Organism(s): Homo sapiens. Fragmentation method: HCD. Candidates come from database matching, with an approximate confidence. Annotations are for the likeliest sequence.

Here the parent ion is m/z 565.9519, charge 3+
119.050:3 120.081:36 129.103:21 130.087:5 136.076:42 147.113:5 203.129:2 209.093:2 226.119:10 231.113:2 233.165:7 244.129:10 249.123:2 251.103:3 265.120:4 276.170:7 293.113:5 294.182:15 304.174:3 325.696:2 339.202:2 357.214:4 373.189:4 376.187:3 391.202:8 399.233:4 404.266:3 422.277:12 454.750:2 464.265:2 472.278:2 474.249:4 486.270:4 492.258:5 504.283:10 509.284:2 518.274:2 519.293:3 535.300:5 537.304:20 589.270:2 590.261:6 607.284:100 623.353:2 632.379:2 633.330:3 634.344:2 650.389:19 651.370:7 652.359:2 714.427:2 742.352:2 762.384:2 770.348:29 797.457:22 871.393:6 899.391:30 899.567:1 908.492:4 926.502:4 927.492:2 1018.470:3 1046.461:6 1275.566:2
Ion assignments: 120.081 is Imm-F | 129.103 is y1-H2O | 130.087 is y1-NH3 | 136.076 is Imm-Y | 147.113 is y1 | 203.129 is y3-NH3++ | 244.129 is internal-DK | 265.120 is internal-YE-CO | 276.170 is y2-H2O | 293.113 is internal-YE | 294.182 is y2 | 304.174 is b2 | 325.696 is y5++ | 357.214 is internal-LDK | 376.187 is internal-FLD | 399.233 is y6++ | 404.266 is y3-H2O | 422.277 is y3 | 454.750 is y7-H2O++ | 464.265 is a4 | 474.249 is b4-H2O | 492.258 is b4 | 504.283 is internal-FLDK | 519.293 is y4-H2O | 537.304 is y4 | 589.270 is b5-H2O | 590.261 is b5-NH3 | 607.284 is b5 | 632.379 is y5-H2O | 650.389 is y5 | 742.352 is a6 | 770.348 is b6 | 797.457 is y6 | 871.393 is a7 | 899.391 is b7 | 908.492 is y7-H2O | 926.502 is y7 | 1018.470 is a8 | 1046.461 is b8
Proposed sequence: RFSTDYEFLDKFK
Estimated probability: 0.99
Other candidates: none close
Chemical formula: C80H114N18O23 | Calculated mass: 1694.8304 Da | Bond coverage: 10 of 12 | Order not shown by the fragments: R1-F2, S3-T4